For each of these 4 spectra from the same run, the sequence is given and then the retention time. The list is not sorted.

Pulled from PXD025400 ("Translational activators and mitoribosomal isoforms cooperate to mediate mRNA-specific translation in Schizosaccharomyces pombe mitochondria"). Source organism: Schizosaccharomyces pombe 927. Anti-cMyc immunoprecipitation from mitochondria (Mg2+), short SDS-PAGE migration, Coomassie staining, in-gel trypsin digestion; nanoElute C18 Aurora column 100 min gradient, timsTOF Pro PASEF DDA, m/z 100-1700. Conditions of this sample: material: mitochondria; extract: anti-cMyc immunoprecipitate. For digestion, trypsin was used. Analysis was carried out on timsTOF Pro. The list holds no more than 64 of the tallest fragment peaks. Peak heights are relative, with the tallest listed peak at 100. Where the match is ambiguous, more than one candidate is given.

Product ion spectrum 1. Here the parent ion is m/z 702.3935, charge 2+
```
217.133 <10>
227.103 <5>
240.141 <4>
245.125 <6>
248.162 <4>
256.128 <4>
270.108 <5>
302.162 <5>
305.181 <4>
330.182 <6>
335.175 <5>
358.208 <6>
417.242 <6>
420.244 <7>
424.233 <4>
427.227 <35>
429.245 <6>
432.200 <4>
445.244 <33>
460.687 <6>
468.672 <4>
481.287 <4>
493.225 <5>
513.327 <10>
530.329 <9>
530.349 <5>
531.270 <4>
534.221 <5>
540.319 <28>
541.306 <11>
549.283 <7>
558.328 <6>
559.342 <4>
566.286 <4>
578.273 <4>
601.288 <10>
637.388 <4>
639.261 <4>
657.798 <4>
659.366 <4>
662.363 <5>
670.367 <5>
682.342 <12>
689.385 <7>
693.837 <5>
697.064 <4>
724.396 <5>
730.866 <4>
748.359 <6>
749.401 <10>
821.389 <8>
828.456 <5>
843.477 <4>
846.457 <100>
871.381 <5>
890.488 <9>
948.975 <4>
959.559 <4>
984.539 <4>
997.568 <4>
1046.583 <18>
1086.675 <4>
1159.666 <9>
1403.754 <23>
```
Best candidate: PFLSIPSLESSVK
Estimated confidence: 0.99
Other contenders: -
Explained peaks: 420.244 y4, 549.283 y5, 662.363 y6, 749.401 y7, 846.457 y8, 959.559 y9, 1046.583 y10, 1159.666 y11, 245.125 b2, 358.208 b3, 445.244 b4, 558.328 b5, 984.539 b9, 531.270 y5-H2O, 828.456 y8-H2O, 427.227 b4-H2O, 540.319 b5-H2O, 724.396 b7-H2O, 217.133 a2, 530.329 a5
Retention time: 85.7 min

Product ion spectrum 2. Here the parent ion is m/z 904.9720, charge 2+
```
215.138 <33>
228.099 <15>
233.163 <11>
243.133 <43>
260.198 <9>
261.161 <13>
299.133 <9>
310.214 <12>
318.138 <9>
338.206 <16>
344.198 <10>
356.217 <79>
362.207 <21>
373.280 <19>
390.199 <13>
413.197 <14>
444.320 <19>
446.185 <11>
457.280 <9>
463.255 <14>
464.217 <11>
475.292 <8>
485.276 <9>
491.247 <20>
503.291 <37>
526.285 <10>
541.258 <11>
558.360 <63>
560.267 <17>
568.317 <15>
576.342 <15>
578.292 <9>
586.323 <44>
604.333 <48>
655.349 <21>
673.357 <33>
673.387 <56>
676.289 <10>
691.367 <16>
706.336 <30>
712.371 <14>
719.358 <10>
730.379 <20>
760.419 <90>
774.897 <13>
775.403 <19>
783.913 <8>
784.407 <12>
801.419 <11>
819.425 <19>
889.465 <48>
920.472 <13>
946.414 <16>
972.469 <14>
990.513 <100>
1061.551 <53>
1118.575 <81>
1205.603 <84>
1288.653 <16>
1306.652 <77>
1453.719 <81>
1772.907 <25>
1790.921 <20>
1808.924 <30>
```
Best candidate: EIIFTSGATESN[Deamidated]NAILK
Estimated confidence: 0.95
Other contenders: -
Explained peaks: 260.198 y2, 373.280 y3, 444.320 y4, 558.360 y5, 673.387 y6, 760.419 y7, 889.465 y8, 990.513 y9, 1061.551 y10, 1118.575 y11, 1205.603 y12, 1306.652 y13, 1453.719 y14, 783.913 y15++, 243.133 b2, 356.217 b3, 503.291 b4, 604.333 b5, 691.367 b6, 819.425 b8, 920.472 b9, 1288.653 y13-H2O, 774.897 y15-H2O++, 775.403 y15-NH3++, 338.206 b3-H2O, 485.276 b4-H2O, 586.323 b5-H2O, 673.357 b6-H2O, 730.379 b7-H2O, 801.419 b8-H2O, 215.138 a2, 475.292 a4, 576.342 a5, 1808.924 p, 233.163 int. IF-CO, 261.161 int. IF, 344.198 int. IFT-H2O, 362.207 int. IFT
Retention time: 75.5 min

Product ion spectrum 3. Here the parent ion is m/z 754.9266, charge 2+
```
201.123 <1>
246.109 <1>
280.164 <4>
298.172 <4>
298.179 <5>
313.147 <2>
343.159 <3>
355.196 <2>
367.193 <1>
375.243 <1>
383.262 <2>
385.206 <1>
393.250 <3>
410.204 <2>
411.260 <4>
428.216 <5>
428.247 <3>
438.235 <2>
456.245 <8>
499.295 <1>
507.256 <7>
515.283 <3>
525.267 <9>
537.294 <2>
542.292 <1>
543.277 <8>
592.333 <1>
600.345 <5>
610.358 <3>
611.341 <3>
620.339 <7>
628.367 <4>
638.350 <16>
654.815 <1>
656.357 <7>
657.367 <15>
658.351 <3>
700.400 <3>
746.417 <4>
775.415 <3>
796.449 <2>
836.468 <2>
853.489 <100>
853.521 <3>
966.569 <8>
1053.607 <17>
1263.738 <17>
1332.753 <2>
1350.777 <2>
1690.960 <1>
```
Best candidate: TGSPISIPVGPGTLGR
Estimated confidence: 0.99
Other contenders: -
Explained peaks: 600.345 y6, 657.367 y7, 853.489 y9, 966.569 y10, 1053.607 y11, 1263.738 y13, 1350.777 y14, 246.109 b3, 343.159 b4, 456.245 b5, 543.277 b6, 656.357 b7, 836.468 y9-NH3, 1332.753 y14-H2O, 438.235 b5-H2O, 525.267 b6-H2O, 638.350 b7-H2O, 428.247 a5, 515.283 a6, 628.367 a7, 746.417 p-NH3++, 201.123 int. IS, 355.196 int. GSPI, 385.206 int. SPIS, 411.260 int. PISI
Retention time: 76.4 min

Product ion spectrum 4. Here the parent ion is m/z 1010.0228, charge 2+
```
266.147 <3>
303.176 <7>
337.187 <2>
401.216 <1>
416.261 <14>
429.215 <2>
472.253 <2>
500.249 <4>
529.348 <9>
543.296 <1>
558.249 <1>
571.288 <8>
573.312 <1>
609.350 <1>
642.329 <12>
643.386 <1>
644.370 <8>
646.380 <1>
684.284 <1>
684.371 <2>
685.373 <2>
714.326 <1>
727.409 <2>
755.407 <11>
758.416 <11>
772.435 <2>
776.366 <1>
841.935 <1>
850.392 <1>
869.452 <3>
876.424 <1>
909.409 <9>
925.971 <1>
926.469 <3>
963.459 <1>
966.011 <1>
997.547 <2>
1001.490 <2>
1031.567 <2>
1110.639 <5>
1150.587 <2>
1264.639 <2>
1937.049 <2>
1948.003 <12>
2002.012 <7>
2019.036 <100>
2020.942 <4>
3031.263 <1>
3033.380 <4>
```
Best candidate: APPAYAAINKLC[Trioxidation]NDLLQR
Estimated confidence: 0.90
Other contenders: -
Explained peaks: 303.176 y2, 416.261 y3, 529.348 y4, 644.370 y5, 758.416 y6, 909.409 y7, 1150.587 y9, 1264.639 y10, 841.935 y14++, 925.971 y16++, 1948.003 y17, 266.147 b3, 337.187 b4, 500.249 b5, 571.288 b6, 642.329 b7, 755.407 b8, 869.452 b9, 997.547 b10, 1110.639 b11, 472.253 a5, 543.296 a6, 727.409 a8, 1001.490 p-NH3++, 2019.036 p, 429.215 int. PPAY
Retention time: 75.8 min